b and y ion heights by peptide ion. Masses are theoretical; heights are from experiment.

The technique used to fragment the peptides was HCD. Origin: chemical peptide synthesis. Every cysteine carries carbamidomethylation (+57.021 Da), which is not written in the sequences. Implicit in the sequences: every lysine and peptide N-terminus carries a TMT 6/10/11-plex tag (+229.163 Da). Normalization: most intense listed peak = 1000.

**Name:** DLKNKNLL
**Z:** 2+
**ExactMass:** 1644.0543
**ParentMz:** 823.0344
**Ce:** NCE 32
| m/z | abundance | assignment |
| :--- | :--- | :--- |
| 345.197 | 150 | b1 |
| 458.281 | 40 | b2 |
| 594.397 | 90 | y6(2+) |
| 643.924 | 200 | b5(2+) |
| 650.939 | 1000 | y7(2+) |
| 700.945 | 500 | b6(2+) |
| 716.487 | 50 | y4 |
| 757.487 | 570 | b7(2+) |
| 815.539 | 120 | b3 |
| 830.530 | 110 | y5 |
| 929.582 | 50 | b4 |
| 1187.788 | 30 | y6 |
| 1300.872 | 70 | y7 |
$$$$

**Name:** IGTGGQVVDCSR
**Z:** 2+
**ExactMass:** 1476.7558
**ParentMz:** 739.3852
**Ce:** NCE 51
| m/z | abundance | assignment |
| :--- | :--- | :--- |
| 175.119 | 840 | y1 |
| 262.151 | 200 | y2 |
| 343.254 | 380 | b1 |
| 400.276 | 280 | b2 |
| 422.182 | 1000 | y3 |
| 501.323 | 200 | b3 |
| 537.209 | 90 | y4 |
| 558.345 | 320 | b4 |
| 615.366 | 410 | b5 |
| 636.277 | 40 | y5 |
| 735.345 | 30 | y6 |
| 743.425 | 550 | b6 |
| 842.493 | 40 | b7 |
| 977.447 | 20 | y9 |
$$$$

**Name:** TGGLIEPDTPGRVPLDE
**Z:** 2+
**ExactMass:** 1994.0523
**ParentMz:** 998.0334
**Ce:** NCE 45
| m/z | abundance | assignment |
| :--- | :--- | :--- |
| 148.060 | 30 | y1 |
| 263.087 | 120 | y2 |
| 331.218 | 340 | b1 |
| 376.171 | 50 | y3 |
| 388.239 | 280 | b2 |
| 445.261 | 1000 | b3 |
| 473.224 | 260 | y4 |
| 558.345 | 870 | b4 |
| 572.293 | 30 | y5 |
| 671.429 | 310 | b5 |
| 712.391 | 20 | b12(2+) |
| 728.394 | 20 | y6 |
| 785.415 | 20 | y7 |
| 800.472 | 320 | b6 |
| 810.451 | 70 | b14(2+) |
| 882.468 | 80 | y8 |
| 983.516 | 130 | y9 |
| 1012.551 | 110 | b8 |
| 1113.599 | 20 | b9 |
| 1195.595 | 40 | y11 |
$$$$

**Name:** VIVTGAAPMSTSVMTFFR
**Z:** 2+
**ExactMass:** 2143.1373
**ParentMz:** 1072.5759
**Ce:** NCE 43
| m/z | abundance | assignment |
| :--- | :--- | :--- |
| 175.119 | 190 | y1 |
| 322.187 | 40 | y2 |
| 329.239 | 1000 | b1 |
| 442.323 | 620 | b2 |
| 469.256 | 40 | y3 |
| 541.391 | 230 | b3 |
| 570.303 | 40 | y4 |
| 642.439 | 110 | b4 |
| 699.460 | 190 | b5 |
| 701.344 | 40 | y5 |
| 770.497 | 200 | b6 |
| 800.412 | 30 | y6 |
| 841.534 | 220 | b7 |
| 887.444 | 30 | y7 |
| 988.492 | 30 | y8 |
| 1069.628 | 10 | b9 |
| 1075.524 | 30 | y9 |
| 1206.565 | 20 | y10 |
| 1303.617 | 80 | y11 |
| 1374.654 | 30 | y12 |
| 1502.713 | 40 | y14 |
| 1603.761 | 40 | y15 |
| 1702.829 | 20 | y16 |
$$$$

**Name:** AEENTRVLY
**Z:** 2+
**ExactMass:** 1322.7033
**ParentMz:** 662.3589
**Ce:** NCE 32
| m/z | abundance | assignment |
| :--- | :--- | :--- |
| 182.081 | 136 | y1 |
| 295.165 | 216 | y2 |
| 301.207 | 250 | b1 |
| 430.250 | 375 | b2 |
| 465.746 | 1000 | b6(2+) |
| 515.280 | 409 | b7(2+) |
| 550.335 | 125 | y4 |
| 559.292 | 466 | b3 |
| 571.822 | 841 | b8(2+) |
| 651.382 | 136 | y5 |
| 673.335 | 625 | b4 |
| 765.425 | 364 | y6 |
| 774.383 | 273 | b5 |
| 894.468 | 466 | y7 |
| 1023.511 | 466 | y8 |
$$$$

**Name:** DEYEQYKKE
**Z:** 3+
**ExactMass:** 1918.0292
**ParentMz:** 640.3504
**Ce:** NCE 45
| m/z | abundance | assignment |
| :--- | :--- | :--- |
| 148.060 | 10 | y1 |
| 345.197 | 1000 | b1 |
| 431.792 | 40 | y3(2+) |
| 474.240 | 710 | b2 |
| 505.318 | 340 | y2 |
| 513.323 | 30 | y4(2+) |
| 577.353 | 30 | y5(2+) |
| 637.303 | 260 | b3 |
| 641.874 | 20 | y6(2+) |
| 707.866 | 20 | b7(2+) |
| 723.406 | 20 | y7(2+) |
| 766.346 | 340 | b4 |
| 787.927 | 20 | y8(2+) |
| 862.576 | 30 | y3 |
| 894.404 | 230 | b5 |
| 1025.640 | 20 | y4 |
| 1057.468 | 80 | b6 |
$$$$

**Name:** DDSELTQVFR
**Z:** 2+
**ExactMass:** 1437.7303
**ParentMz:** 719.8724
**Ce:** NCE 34
| m/z | abundance | assignment |
| :--- | :--- | :--- |
| 175.119 | 950 | y1 |
| 322.187 | 170 | y2 |
| 345.197 | 430 | b1 |
| 421.256 | 100 | y3 |
| 460.224 | 1000 | b2 |
| 547.256 | 130 | b3 |
| 549.314 | 90 | y4 |
| 650.362 | 110 | y5 |
| 676.299 | 650 | b4 |
| 763.446 | 260 | y6 |
| 789.383 | 420 | b5 |
| 890.430 | 200 | b6 |
| 892.489 | 60 | y7 |
| 979.521 | 490 | y8 |
| 1018.489 | 300 | b7 |
| 1094.548 | 180 | y9 |
| 1117.557 | 160 | b8 |
| 1264.626 | 80 | b9 |
$$$$

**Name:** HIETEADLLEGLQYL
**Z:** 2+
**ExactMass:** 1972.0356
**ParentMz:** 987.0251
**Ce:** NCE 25
| m/z | abundance | assignment |
| :--- | :--- | :--- |
| 132.102 | 50 | y1 |
| 295.165 | 80 | y2 |
| 367.229 | 20 | b1 |
| 423.224 | 110 | y3 |
| 480.313 | 30 | b2 |
| 513.259 | 380 | b7(2+) |
| 536.308 | 10 | y4 |
| 569.801 | 550 | b8(2+) |
| 593.329 | 20 | y5 |
| 609.356 | 30 | b3 |
| 626.343 | 290 | b9(2+) |
| 690.864 | 380 | b10(2+) |
| 719.375 | 1000 | b11(2+) |
| 722.372 | 40 | y6 |
| 775.917 | 160 | b12(2+) |
| 835.456 | 20 | y7 |
| 839.446 | 60 | b5 |
| 839.946 | 280 | b13(2+) |
| 910.483 | 50 | b6 |
| 921.478 | 240 | b14(2+) |
| 1025.510 | 150 | b7 |
| 1138.594 | 220 | b8 |
| 1251.678 | 220 | b9 |
| 1380.721 | 190 | b10 |
| 1437.742 | 80 | b11 |
| 1550.826 | 120 | b12 |
| 1678.885 | 10 | b13 |
$$$$

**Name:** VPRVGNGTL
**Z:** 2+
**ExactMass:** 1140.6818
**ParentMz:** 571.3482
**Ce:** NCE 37
| m/z | abundance | assignment |
| :--- | :--- | :--- |
| 132.102 | 150 | y1 |
| 233.150 | 150 | y2 |
| 290.171 | 20 | y3 |
| 329.239 | 930 | b1 |
| 341.234 | 20 | b4(2+) |
| 369.745 | 40 | b5(2+) |
| 426.766 | 100 | b6(2+) |
| 455.277 | 120 | b7(2+) |
| 461.235 | 10 | y5 |
| 505.801 | 210 | b8(2+) |
| 560.304 | 20 | y6 |
| 582.393 | 20 | b3 |
| 716.405 | 10 | y7 |
| 738.482 | 40 | b5 |
| 813.458 | 1000 | y8 |
| 852.525 | 20 | b6 |
| 909.547 | 10 | b7 |
| 1010.594 | 20 | b8 |
$$$$